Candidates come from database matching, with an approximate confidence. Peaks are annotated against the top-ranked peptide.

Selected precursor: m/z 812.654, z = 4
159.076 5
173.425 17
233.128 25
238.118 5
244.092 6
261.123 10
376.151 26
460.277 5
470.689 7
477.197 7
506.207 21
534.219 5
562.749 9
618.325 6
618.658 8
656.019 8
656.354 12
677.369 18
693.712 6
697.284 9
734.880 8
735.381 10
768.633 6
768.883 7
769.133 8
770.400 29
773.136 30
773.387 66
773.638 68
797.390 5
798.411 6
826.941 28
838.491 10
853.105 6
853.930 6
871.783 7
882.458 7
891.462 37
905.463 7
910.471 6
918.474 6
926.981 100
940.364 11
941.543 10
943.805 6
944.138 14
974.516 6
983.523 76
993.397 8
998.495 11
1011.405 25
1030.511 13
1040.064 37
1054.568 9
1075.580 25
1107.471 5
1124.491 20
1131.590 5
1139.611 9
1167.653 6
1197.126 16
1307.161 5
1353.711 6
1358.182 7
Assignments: 460.277 (y4), 941.543 (y8), 677.369 (y11++), 734.880 (y12++), 770.400 (y13++), 826.941 (y14++), 891.462 (y15++), 926.981 (y16++), 618.325 (y16+++), 983.523 (y17++), 656.019 (y17+++), 1040.064 (y18++), 693.712 (y18+++), 1075.580 (y19++), 1139.611 (y20++), 1197.126 (y21++), 1307.161 (y23++), 871.783 (y23+++), 905.463 (y24+++), 943.805 (y25+++), 1030.511 (y27+++), 773.136 (y27++++), 159.076 (b2), 534.219 (b5), 882.458 (y15-H2O++), 918.474 (y16-NH3++), 974.516 (y17-H2O++), 238.118 (b3-H2O), 233.128 (int PY-CO), 244.092 (int DQ), 261.123 (int PY), 376.151 (int PYD), 477.197 (int TPYD), 697.284 (int PYDTGY), 618.658 (y16+++ 13C), 656.354 (y17+++ 13C), 735.381 (y12++ 13C), 773.387 (y27++++ 13C), 773.638 (y27++++ 13C2), 944.138 (y25+++ 13C)
Match: GTPYDTGYDQALLAEIADHFQPIRDEALK, probability 99%
Molecular formula: C145H219N37O48
Monoisotopic mass: 3246.5833 Da
Intensity explained: 78%
Protein match: Oxaloacetate decarboxylase alpha subunit (ABID13_002800, A0AA41K5X9)
Residues: 256-284
Taxon: Enterocloster citroniae
Observed mass: 3246.587 Da
Residues whose order the peaks leave open: G1-T2, P3-Y4, G7-Y8, H19-Q21, P22-D25, E26-K29

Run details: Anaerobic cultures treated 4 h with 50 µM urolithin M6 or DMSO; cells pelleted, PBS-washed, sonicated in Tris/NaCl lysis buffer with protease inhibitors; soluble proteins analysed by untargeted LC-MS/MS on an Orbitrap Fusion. enzyme=trypsin. Data acquired on Orbitrap Fusion.